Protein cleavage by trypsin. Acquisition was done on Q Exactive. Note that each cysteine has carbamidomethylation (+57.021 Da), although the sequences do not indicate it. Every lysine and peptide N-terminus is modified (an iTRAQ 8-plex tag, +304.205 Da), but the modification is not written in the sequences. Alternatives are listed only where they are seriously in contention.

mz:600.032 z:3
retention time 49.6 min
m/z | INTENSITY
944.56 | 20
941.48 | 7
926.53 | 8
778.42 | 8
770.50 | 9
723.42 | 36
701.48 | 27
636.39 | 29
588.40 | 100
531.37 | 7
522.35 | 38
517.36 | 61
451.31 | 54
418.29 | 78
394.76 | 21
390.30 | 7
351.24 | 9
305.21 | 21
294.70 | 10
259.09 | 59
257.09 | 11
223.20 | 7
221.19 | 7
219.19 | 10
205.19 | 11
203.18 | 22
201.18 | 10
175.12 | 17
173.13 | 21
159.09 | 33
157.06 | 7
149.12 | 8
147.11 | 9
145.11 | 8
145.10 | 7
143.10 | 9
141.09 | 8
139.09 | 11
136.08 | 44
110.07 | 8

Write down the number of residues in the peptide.
12 residues long.

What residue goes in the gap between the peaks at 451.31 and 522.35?
The difference is 71.04, which corresponds to alanine (A), residue mass 71.04.

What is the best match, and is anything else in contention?
IVALSSSLSNAK
Estimated probability: 99%

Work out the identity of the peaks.
y1 451.31, y2 522.35, y3 636.39, y4 723.42, b1 418.29, b2 517.36, b3 588.40, b4 701.48, b5-H2O 770.50, b7-H2O 944.56, a1 390.30, intact tag 305.21

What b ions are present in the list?
b1, b2, b3 and b4.

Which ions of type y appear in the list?
y1, y2, y3 and y4.

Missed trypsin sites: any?
No missed sites.

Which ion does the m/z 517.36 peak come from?
The annotation at m/z 517.36 is b2, which stands for the first 2 residues (IV), charge 1+.